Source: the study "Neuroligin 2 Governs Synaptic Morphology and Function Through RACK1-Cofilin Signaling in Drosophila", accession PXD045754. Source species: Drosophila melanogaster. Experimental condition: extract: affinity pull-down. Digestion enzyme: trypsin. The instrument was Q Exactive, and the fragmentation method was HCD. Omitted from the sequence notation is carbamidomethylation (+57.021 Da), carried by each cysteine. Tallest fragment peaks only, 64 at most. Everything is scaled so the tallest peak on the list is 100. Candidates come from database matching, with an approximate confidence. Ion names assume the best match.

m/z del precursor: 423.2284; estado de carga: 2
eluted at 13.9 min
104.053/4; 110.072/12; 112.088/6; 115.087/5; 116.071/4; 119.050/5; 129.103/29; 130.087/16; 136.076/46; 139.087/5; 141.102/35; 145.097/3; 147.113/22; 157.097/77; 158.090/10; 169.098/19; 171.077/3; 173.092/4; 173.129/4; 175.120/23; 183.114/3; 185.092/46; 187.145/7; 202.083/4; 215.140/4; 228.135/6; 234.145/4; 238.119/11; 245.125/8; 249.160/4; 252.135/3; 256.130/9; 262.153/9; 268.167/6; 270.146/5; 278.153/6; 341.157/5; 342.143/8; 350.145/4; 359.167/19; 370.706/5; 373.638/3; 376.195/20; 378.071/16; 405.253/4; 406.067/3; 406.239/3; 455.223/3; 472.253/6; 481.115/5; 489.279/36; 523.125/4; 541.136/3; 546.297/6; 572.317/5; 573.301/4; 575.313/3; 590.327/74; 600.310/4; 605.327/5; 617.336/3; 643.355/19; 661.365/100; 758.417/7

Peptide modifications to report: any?
No, none.

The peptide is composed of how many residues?
It contains 8 residues.

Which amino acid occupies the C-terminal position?
Lysine (K).

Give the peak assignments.
147.113 [y_1 +K], 234.145 [y_2 +S], 590.327 [y_5 +LWG], 661.365 [y_6 +A], 758.417 [y_7 +P], 185.092 [b_2 +SP], 256.130 [b_3 +A], 129.103 [y_1-H2O], 130.087 [y_1-NH3], 572.317 [y_5-H2O], 573.301 [y_5-NH3], 643.355 [y_6-H2O], 370.706 [y_7-H2O²⁺], 238.119 [b_3-H2O], 157.097 [a_2], 228.135 [a_3], 141.102 [int(PA-CO)], 169.098 [int(PA)]

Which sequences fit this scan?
{"SPALWGSK": "confident"}

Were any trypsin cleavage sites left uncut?
No, none.

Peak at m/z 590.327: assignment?
It is y_5 at m/z 590.327: the last 5 residues (LWGSK), charge 1+.